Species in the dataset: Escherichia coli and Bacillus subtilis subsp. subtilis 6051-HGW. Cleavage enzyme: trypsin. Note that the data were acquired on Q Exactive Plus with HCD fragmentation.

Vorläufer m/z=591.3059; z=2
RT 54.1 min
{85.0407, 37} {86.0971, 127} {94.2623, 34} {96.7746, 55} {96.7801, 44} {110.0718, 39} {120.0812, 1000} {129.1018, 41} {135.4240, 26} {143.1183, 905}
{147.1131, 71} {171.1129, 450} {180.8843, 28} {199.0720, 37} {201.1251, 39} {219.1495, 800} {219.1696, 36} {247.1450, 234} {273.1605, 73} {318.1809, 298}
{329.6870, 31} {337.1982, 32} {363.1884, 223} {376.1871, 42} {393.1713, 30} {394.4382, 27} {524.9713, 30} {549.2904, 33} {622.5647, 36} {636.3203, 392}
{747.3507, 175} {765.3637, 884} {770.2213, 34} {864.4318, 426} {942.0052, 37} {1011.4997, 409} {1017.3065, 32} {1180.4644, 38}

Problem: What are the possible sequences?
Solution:
1. AVFVESSVSEK (very high)

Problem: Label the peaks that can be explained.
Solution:
| m/z | ion |
|---|---|
| 120.08 | immonium F |
| 129.10 | y1-H2O |
| 143.12 | a2 |
| 147.11 | y1 |
| 171.11 | b2 |
| 219.15 | VF-CO internal |
| 247.15 | VF internal |
| 318.18 | b3 |
| 363.19 | y3 |
| 376.19 | FVE internal |
| 549.29 | y5 |
| 636.32 | y6 |
| 747.35 | y7-H2O |
| 765.36 | y7 |
| 864.43 | y8 |
| 1011.50 | y9 |